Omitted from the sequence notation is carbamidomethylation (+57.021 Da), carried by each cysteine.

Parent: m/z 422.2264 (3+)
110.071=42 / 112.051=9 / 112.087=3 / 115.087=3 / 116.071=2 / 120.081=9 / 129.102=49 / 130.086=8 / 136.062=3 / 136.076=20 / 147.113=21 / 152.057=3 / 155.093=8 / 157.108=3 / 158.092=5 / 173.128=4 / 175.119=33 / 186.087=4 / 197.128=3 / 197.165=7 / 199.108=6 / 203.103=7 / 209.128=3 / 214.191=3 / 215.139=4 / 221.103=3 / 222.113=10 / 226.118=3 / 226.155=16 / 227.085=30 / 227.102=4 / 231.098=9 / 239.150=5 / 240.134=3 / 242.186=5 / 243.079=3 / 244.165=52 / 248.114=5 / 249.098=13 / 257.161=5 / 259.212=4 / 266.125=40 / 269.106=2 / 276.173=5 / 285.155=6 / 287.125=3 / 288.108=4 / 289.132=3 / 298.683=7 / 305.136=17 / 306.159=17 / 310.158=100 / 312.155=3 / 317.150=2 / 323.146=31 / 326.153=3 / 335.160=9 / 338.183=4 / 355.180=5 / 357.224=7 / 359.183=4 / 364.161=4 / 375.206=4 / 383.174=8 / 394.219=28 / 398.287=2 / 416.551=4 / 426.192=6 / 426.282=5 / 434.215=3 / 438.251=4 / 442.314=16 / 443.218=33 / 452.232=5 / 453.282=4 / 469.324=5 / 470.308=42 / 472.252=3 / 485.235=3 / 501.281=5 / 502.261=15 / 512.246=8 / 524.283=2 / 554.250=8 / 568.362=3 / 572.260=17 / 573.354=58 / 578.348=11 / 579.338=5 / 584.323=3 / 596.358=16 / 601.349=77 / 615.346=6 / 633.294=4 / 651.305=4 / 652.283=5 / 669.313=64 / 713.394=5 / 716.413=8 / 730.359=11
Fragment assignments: 175.119 -> y1; 306.159 -> y2; 443.218 -> y3; 222.113 -> y3 2+; 572.260 -> y4; 669.313 -> y5; 335.160 -> y5 2+; 512.246 -> y6 2+; 242.186 -> b2; 596.358 -> b3; 298.683 -> b3 2+; 157.108 -> y1-H2O; 158.092 -> y1-NH3; 289.132 -> y2-NH3; 426.192 -> y3-NH3; 554.250 -> y4-H2O; 651.305 -> y5-H2O; 652.283 -> y5-NH3; 326.153 -> y5-H2O 2+; 578.348 -> b3-H2O; 579.338 -> b3-NH3; 214.191 -> a2; 568.362 -> a3; 416.551 -> p-NH3 3+; 364.161 -> int. PEH; 110.071 -> imm(H); 112.087 -> imm(R-NH3)
First choice: KLK(+226.08)PEHMR 90%
Error: -0.5 ppm
Explained intensity: 27%
Bond coverage: 6 of 7
From protein: Protein Wiz (Wiz, O88286)
Neutral mass: 1263.657 Da

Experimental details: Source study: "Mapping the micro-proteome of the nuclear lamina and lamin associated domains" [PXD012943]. Origin (species): Mus musculus. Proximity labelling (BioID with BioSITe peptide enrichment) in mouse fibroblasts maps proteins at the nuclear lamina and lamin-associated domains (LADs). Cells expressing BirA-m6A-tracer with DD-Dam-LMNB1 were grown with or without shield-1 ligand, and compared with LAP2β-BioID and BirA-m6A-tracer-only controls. Proteolytic enzyme: trypsin. Which instrument and fragmentation? LTQ Orbitrap and HCD.